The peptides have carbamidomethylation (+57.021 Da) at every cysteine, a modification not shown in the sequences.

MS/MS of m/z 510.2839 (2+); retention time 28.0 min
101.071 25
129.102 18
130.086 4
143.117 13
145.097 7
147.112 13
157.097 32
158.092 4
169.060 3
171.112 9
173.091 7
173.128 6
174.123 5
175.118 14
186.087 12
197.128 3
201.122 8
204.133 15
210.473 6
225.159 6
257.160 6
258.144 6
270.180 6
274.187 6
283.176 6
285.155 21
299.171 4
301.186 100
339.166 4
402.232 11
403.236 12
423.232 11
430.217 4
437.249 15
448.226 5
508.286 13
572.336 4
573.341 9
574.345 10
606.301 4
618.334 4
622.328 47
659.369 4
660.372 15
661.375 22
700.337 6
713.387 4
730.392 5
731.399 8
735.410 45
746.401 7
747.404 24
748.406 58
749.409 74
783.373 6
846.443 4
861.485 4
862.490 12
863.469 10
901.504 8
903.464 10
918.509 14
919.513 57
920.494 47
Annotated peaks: 622.33: y5; 920.49: y8; 735.41: y6; 157.10: b2; 101.07: imm Q; 285.16: b3; 129.10: a2; 437.25: y3; 175.12: y1; 508.29: y4; 903.46: y8-NH3; 863.47: y7; 274.19: y2; 257.16: a3; 158.09: y1-NH3; 846.44: y7-NH3; 299.17: internal GQL
Potential peptides:
#1 VGQLNAYVR: 99%
Modifications: none | Theoretical neutral mass: 1018.5560 Da | Error: -2.7 ppm | Bonds covered: 8 of 8 | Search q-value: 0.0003

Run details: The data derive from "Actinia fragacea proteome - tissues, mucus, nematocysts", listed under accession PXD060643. The sample under study is from Actinia fragacea. Protease for the digest: trypsin. The peptide ions were fragmented by HCD; the mass spectrometer was Q Exactive HF.